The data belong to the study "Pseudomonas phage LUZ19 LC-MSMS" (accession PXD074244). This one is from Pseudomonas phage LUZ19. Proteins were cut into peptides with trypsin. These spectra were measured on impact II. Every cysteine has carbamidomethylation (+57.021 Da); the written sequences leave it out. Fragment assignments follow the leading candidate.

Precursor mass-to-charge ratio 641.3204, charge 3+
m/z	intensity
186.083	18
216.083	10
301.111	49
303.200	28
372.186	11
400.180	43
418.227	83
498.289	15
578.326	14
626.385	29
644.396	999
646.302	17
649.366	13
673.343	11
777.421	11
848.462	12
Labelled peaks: y3 (303.200), y6 (578.326), y7 (649.366), y9 (848.462), y8 (777.421), b6 (673.343)
Proposed sequence: RQGM[Oxidation]LAGGSAEAQAGAFGVK
Confidence: probable
PTMs: oxidation on M4
Formula: C80H132N26O27S
Share of listed intensity explained: 7%
Cleavages seen: 6 of 19
Protein match: Internal virion protein (gp35, A9J7C2)
Residues: 74-93
Organism: Pseudomonas phage
Neutral mass: 1920.939 Da
Order not fixed by the main ion series: R1-A6, G7-E11, G15-F17, G18-K20